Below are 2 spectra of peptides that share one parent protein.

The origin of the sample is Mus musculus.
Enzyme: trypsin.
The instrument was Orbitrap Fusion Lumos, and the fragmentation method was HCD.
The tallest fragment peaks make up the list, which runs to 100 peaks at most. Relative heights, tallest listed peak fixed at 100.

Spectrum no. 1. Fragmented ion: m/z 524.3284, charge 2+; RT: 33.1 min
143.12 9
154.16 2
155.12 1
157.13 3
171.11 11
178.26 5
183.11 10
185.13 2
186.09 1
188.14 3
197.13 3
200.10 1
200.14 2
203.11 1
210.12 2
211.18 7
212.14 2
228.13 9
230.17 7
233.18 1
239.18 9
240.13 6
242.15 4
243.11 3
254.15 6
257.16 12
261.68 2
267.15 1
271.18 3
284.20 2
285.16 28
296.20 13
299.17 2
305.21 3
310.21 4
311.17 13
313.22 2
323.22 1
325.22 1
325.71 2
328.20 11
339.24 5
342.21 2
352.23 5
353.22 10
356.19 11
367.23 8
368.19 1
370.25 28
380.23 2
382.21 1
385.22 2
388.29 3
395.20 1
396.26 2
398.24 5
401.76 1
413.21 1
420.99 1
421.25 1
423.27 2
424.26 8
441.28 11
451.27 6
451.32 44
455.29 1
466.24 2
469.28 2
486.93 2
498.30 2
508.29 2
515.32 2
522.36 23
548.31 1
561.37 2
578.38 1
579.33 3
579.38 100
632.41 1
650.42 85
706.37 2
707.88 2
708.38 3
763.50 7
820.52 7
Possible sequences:
1) GGLGLAGAK[+304.2071] - 0.99
Annotation:
  451.32 y1
  522.36 y2
  579.38 y3
  650.42 y4
  325.71 y4^2+
  763.50 y5
  820.52 y6
  228.13 b3
  285.16 b4
  398.24 b5
  469.28 b6
  561.37 y3-H2O
  632.41 y4-H2O
  210.12 b3-H2O
  267.15 b4-H2O
  380.23 b5-H2O
  451.27 b6-H2O
  508.29 b7-H2O
  200.14 a3
  257.16 a4
  370.25 a5
  441.28 a6
  515.32 precursor-H2O^2+
  143.12 internal GL-CO
  157.13 internal LA-CO
  171.11 internal GL
  185.13 internal LA
  200.10 internal AGA
  242.15 internal GLA
  284.20 internal LGL
  299.17 internal GLAG
  305.21 intact tag

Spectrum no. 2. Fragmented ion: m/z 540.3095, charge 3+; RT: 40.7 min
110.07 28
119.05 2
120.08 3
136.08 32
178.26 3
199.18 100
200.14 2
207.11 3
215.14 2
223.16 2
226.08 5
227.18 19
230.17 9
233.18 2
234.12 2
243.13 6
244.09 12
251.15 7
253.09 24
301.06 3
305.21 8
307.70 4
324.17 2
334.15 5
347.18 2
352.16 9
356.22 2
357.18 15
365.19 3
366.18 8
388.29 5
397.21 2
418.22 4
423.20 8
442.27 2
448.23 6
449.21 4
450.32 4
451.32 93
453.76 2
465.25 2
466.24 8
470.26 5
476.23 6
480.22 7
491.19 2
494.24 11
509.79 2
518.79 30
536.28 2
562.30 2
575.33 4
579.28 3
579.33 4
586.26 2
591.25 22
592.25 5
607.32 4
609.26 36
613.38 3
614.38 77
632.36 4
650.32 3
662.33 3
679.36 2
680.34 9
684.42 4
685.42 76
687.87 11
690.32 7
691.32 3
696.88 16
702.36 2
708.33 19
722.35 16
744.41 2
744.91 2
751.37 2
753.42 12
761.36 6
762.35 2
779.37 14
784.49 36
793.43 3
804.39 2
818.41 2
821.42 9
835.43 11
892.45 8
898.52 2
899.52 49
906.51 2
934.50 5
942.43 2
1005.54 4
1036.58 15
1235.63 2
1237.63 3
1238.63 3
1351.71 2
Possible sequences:
1) IIENLHDVAYK[+304.2071] - 0.99
Annotation:
  451.32 y1
  614.38 y2
  307.70 y2^2+
  685.42 y3
  784.49 y4
  899.52 y5
  1036.58 y6
  518.79 y6^2+
  575.33 y7^2+
  632.36 y8^2+
  696.88 y9^2+
  753.42 y10^2+
  227.18 b2
  356.22 b3
  470.26 b4
  835.43 b7
  418.22 b7^2+
  934.50 b8
  1005.54 b9
  509.79 y6-H2O^2+
  687.87 y9-H2O^2+
  744.41 y10-H2O^2+
  744.91 y10-NH3^2+
  818.41 b7-NH3
  199.18 a2
  442.27 a4
  906.51 a8
  215.14 internal IE-CO
  223.16 internal LH-CO
  226.08 internal EN-H2O
  243.13 internal IE
  244.09 internal EN
  251.15 internal LH
  253.09 internal HD
  352.16 internal HDV
  357.18 internal IEN
  365.19 internal NLH
  366.18 internal LHD
  423.20 internal HDVA
  465.25 internal LHDV
  480.22 internal NLHD
  494.24 internal ENLH
  110.07 imm. H
  136.08 imm. Y
  305.21 intact tag

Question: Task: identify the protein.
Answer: Cytochrome b-c1 complex subunit 2, mitochondrial (Uqcrc2, Q9DB77).

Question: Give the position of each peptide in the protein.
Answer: IIENLHDVAYK (173-183), GGLGLAGAK (242-250).

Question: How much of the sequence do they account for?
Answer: Residues covered: 20; residues in the protein: 453; coverage: 4%.